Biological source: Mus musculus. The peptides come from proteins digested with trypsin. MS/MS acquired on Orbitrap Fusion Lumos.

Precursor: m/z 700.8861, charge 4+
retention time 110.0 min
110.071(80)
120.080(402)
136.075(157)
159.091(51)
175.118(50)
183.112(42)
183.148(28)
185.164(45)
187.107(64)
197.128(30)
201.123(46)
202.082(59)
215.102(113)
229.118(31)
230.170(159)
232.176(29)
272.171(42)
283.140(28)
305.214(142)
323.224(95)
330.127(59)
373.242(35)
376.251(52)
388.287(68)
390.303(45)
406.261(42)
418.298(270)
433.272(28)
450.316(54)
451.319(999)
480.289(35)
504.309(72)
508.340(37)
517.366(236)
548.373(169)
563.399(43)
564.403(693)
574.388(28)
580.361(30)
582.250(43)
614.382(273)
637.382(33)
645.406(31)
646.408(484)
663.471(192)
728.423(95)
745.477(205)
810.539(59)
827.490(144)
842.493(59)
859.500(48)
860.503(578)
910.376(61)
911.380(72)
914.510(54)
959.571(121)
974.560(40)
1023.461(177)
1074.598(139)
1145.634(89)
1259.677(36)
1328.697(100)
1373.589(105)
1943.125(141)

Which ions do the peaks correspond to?
451.319 is y1, 564.403 is y2, 663.471 is y3, 810.539 is y4, 418.298 is b1, 517.366 is b2, 646.408 is b3, 745.477 is b4, 860.503 is b5, 959.571 is b6, 1074.598 is b7, 1145.634 is b8, 1259.677 is b9, 842.493 is b5-H2O, 1328.697 is b10-H2O, 390.303 is a1, 183.112 is SL-H2O internal, 187.107 is VD-CO internal, 201.123 is SL internal, 202.082 is NS internal, 215.102 is VD internal, 229.118 is VE internal, 330.127 is DVD internal, 120.080 is F immonium, 305.214 is intact tag

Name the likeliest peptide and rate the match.
[TMTpro]-IVEVDVDANSLNSNDTFVLK[TMTpro] (confidence 99%)

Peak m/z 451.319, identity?
Identity of m/z 451.319: y1 - the last residue (K), charge 1+.

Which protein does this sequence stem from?
Scinderin (Scin, Q60604), residues 525 to 544.